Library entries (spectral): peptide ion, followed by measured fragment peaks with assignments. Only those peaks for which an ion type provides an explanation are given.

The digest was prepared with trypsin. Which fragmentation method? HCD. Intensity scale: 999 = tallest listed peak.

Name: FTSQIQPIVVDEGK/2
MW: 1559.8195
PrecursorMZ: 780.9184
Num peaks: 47
120.081 356 F immonium
129.102 93 y1-H2O
130.086 64 y1-NH3
147.113 78 y1
183.149 91 internal-PI-CO
189.086 31 internal-TS
198.088 43 internal-SQ-H2O
204.135 126 y2
211.143 95 internal-PI
214.155 31 internal-QI-CO
216.098 483 internal-SQ
221.129 274 a2
231.113 174 b2-H2O
242.151 117 internal-QI
249.124 331 b2
299.135 46 internal-TSQ-H2O
310.213 144 internal-PIV
311.171 46 internal-SQI-H2O
315.166 93 y3-H2O
317.146 92 internal-TSQ
318.145 124 b3-H2O
329.182 99 internal-SQI
333.178 133 y3
339.203 35 internal-IQP
370.207 32 internal-QIQ
409.280 63 internal-PIVV
428.742 27 y8++
430.233 51 internal-TSQI
446.203 116 b4-H2O
448.204 270 y4
464.214 173 b4
483.768 41 y9-H2O++
524.311 134 internal-PIVVD
547.274 337 y5
549.302 67 a5
559.287 44 b5-H2O
577.300 76 b5
646.340 197 y6
653.354 42 internal-PIVVDE
759.427 51 y7
838.462 49 y8-H2O
856.479 999 y8
966.528 168 y9-H2O
967.514 358 y9-NH3
984.536 209 y9
1097.620 190 y10
1312.715 82 y12
ID confidence: confident, 99%

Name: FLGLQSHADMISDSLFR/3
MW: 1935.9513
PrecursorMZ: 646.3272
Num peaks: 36
143.118 106 internal-LG-CO
158.093 50 y1-NH3
171.112 78 internal-LG
173.129 44 internal-IS-CO
175.119 177 y1
201.124 57 internal-IS
209.104 53 internal-HA
225.099 101 internal-SH
233.165 999 a2
261.160 259 b2
299.172 60 internal-GLQ
305.162 52 y2-NH3
318.181 128 b3
322.187 76 y2
324.132 44 internal-HAD
386.206 49 internal-GLQS
411.162 72 internal-SHAD
435.270 46 y3
522.304 495 y4
629.334 94 b6-NH3
637.338 128 y5
689.821 104 y12++
724.363 518 y6
744.852 62 y13-H2O++
745.340 119 y13-NH3++
753.854 62 y13++
830.400 72 y15-NH3++
837.445 206 y7
838.908 548 y15++
895.453 150 y16++
968.488 212 y8
1083.514 348 y9
1100.522 68 b10
1154.552 440 y10
1291.607 129 y11
1378.647 171 y12
ID confidence: confident, 99%

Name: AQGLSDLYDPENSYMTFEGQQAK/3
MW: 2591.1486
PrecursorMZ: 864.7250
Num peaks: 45
183.076 146 b2-NH3
186.088 97 internal-QG
199.108 124 internal-PE-CO
200.103 350 b2
218.150 118 y2
221.129 173 internal-TF-CO
227.103 285 internal-PE
231.114 101 internal-TF-H2O
240.098 105 b3-NH3
249.124 227 internal-TF
257.125 464 b3
277.119 413 internal-FE
314.147 116 internal-GQQ
316.151 91 internal-LSD
328.198 121 y3-H2O
329.182 157 y3-NH3
334.141 87 internal-FEG
341.146 320 internal-PEN
342.214 127 a4
346.209 155 y3
370.211 114 b4
373.173 84 internal-GLSD
428.178 203 internal-PENS
457.239 120 b5
531.291 773 y5
572.270 149 b6
642.327 94 y6-H2O
660.334 654 y6
685.356 146 b7
806.357 100 y14-H2O++
807.401 659 y7
848.414 174 b8
891.424 106 y8-NH3
908.448 999 y8
963.441 324 b9
1021.473 122 y9-H2O
1039.488 759 y9
1184.555 284 y10-H2O
1189.531 105 b11
1202.556 195 y10
1289.588 135 y11
1372.599 112 b13-H2O
1373.606 115 b13-H2O isotope
1390.612 107 b13
1403.625 118 y12
ID confidence: confident, 99%

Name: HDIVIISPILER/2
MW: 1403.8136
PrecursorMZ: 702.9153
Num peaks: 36
102.055 58 E immonium
110.072 999 H immonium
157.097 76 internal-SP-CO
175.119 211 y1
183.149 63 internal-PI-CO
185.092 26 internal-SP
185.165 40 internal-IV-CO
201.123 68 internal-IS
211.144 41 internal-PI
213.160 43 internal-IV
215.139 41 internal-LE-CO
225.099 32 a2
229.118 58 internal-DI
235.083 63 b2-H2O
243.134 25 internal-LE
253.093 991 b2
298.178 19 internal-ISP
328.187 39 internal-DIV
338.182 52 a3
348.167 332 b3-H2O
366.177 405 b3
400.221 40 y3-NH3
437.251 64 a4
465.246 318 b4
550.334 35 a5
578.331 132 b5
610.356 45 y5-NH3
627.384 92 y5
693.908 36 precursor-H2O++
694.396 29 precursor-NH3++
714.416 207 y6
827.499 323 y7
940.583 429 y8
1039.651 398 y9
1152.736 352 y10
1267.765 228 y11
ID confidence: confident, 99%

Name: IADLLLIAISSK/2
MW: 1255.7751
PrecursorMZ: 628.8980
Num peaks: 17
88.040 379 D immonium
129.102 607 y1-H2O
130.086 370 y1-NH3
147.113 528 y1
157.134 460 a2
185.129 693 b2
234.145 345 y2
300.156 999 b3
321.178 280 y3
340.259 199 internal-LLL
413.237 331 b4
434.262 348 y4
455.289 293 internal-DLLL
505.296 439 y5
618.386 287 y6
731.466 420 y7
1143.714 234 y11
ID confidence: confident, 99%

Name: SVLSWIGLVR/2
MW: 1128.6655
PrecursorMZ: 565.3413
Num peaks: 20
86.097 999 L/I immonium
112.087 19 R-NH3 immonium
158.092 42 y1-NH3
159.093 179 W immonium
159.113 869 a2
173.129 50 internal-LS-CO
175.119 200 y1
187.108 545 b2
201.124 108 internal-LS
213.160 22 internal-VL
257.161 42 y2-NH3
274.118 54 internal-SW
274.189 36 y2
300.192 66 b3
427.268 29 y4-NH3
444.293 344 y4
557.379 276 y5
743.458 203 y6
830.489 472 y7
943.573 358 y8
ID confidence: confident, 99%